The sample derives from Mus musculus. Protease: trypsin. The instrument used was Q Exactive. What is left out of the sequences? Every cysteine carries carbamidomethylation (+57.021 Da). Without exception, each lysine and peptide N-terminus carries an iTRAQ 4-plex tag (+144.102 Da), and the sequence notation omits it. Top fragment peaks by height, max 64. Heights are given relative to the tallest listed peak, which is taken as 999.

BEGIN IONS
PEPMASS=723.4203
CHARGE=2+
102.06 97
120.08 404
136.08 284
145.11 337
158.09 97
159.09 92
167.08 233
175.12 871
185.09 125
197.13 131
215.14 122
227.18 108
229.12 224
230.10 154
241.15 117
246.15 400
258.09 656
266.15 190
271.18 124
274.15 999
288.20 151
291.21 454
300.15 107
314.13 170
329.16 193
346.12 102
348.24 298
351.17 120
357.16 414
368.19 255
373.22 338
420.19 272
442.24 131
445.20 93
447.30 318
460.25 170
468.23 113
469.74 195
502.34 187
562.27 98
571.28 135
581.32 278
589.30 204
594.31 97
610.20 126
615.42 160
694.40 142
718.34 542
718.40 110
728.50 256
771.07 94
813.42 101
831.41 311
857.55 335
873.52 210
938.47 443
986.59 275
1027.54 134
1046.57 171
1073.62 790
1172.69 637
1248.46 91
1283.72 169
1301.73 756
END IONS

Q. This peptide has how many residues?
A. The peptide has 11 residues.

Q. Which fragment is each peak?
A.
102.06  Imm-E
145.11  whole tag
158.09  y1-NH3
175.12  y1
197.13  internal LT-H2O
215.14  internal LT
227.18  internal IL
246.15  a1
271.18  y2-NH3
274.15  b1
288.20  y2
346.12  internal SEE
373.22  b2
442.24  b3-H2O
445.20  internal VSEE
460.25  b3
502.34  y4
571.28  b4-H2O
589.30  b4
615.42  y5
718.34  b5
728.50  y6
831.41  b6
857.55  y7
986.59  y8
1027.54  b8-H2O
1073.62  y9
1172.69  y10

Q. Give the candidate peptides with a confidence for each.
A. EVSEEILTILR (near certain, 99%)

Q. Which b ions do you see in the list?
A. b1, b2, b3, b4, b5 and b6.

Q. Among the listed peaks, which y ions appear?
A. y1, y2, y4, y5, y6, y7, y8, y9 and y10.

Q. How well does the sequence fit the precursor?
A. Error in ppm: +0.1 (calculated m/z 723.4202).

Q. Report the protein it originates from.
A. Lipase (Lipo3, Q3UT41), residues 381 to 391; it is shared, with other genes numbering 4.